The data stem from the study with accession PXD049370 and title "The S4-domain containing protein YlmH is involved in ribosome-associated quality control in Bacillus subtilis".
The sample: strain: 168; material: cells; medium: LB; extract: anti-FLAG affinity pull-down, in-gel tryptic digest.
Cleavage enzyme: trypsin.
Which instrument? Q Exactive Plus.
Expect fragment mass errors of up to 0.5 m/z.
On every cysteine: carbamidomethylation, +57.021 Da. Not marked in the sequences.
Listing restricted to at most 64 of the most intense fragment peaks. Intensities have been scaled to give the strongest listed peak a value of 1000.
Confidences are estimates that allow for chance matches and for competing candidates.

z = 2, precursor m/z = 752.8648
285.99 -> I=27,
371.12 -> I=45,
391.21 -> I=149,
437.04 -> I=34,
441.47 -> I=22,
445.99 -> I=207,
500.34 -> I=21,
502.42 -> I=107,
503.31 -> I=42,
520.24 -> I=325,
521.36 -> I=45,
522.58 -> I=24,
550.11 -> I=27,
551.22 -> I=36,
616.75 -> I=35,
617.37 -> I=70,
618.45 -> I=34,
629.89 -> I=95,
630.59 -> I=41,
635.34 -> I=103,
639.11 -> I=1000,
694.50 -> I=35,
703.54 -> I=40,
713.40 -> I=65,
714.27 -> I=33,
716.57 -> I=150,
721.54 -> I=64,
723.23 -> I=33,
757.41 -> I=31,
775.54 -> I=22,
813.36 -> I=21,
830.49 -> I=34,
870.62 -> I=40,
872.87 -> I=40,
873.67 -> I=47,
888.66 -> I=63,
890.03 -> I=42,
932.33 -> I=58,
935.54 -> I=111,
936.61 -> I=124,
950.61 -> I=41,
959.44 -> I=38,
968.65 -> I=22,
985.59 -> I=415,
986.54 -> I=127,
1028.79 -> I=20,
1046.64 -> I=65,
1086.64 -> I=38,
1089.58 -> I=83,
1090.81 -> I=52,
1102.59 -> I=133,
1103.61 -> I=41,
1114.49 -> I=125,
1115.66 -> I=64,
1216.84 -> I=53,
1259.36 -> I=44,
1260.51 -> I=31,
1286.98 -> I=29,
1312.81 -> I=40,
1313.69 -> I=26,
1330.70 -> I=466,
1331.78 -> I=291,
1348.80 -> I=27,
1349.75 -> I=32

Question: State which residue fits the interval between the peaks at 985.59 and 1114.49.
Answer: Observed 128.90, residue mass 129.04, matched to glutamate (E).

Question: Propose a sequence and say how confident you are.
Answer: VEGISEVRDETDR (prob. 0.99)

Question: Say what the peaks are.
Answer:
- y11++, 639.11
- b12, 1330.70
- b9, 985.59
- y4, 520.24
- b12 isotope, 1331.78
- y7++, 445.99
- y3, 391.21
- b9 isotope, 986.54
- b10, 1114.49
- y5, 635.34
- y11-H2O++, 629.89
- y9-NH3, 1089.58
- y5-H2O, 617.37
- b10 isotope, 1115.66
- y4 isotope, 521.36
- b8, 870.62
- y12++, 703.54
- y5-H2O isotope, 618.45

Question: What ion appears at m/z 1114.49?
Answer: Peak m/z 1114.49 -> b10: the first 10 residues (VEGISEVRDE), charge 1+.

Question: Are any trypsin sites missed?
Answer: Missed cleavages: 1; C-terminal to R8.